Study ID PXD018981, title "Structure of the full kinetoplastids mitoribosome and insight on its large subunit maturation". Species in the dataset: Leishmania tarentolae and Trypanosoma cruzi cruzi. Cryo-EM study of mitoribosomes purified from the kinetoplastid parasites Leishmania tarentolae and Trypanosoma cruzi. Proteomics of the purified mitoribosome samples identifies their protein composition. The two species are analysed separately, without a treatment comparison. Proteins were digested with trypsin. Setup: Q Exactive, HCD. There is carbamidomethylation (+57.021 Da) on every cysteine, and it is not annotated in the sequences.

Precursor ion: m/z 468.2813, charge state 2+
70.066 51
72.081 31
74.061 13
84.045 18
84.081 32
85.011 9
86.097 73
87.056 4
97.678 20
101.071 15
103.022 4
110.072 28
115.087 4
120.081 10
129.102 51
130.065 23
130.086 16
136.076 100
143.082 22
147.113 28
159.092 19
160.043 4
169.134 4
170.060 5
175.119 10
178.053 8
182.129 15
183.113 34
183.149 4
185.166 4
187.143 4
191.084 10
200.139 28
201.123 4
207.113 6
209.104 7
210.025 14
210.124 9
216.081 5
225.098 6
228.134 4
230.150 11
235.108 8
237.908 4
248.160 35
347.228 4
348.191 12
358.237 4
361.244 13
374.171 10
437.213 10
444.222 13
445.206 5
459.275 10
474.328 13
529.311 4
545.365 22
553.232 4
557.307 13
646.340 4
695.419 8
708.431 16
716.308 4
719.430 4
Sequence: QVYALITK (99%)
Elemental formula: C44H74N10O12 | Theoretical neutral mass: 934.5488 Da | Error: -0.8 ppm | Matched intensity: 61% | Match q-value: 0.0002 | Order taken from the database: Q1-V2
Ions assigned: y1 (147.11) | y2 (248.16) | y3 (361.24) | y4 (474.33) | y5 (545.37) | y6 (708.43) | b2 (228.13) | y1-H2O (129.10) | y1-NH3 (130.09) | y2-H2O (230.15) | b2-H2O (210.12) | b3-NH3 (374.17) | b4-H2O (444.22) | b4-NH3 (445.21) | b5-H2O (557.31) | a1 (101.07) | a2 (200.14) | precursor-H2O++ (459.28) | int YA-CO (207.11) | int YA (235.11) | int YAL (348.19) | immonium V (72.08) | immonium T (74.06) | immonium Q-NH3 (84.05) | immonium K-NH3 (84.08) | immonium L/I (86.10) | immonium Y (136.08)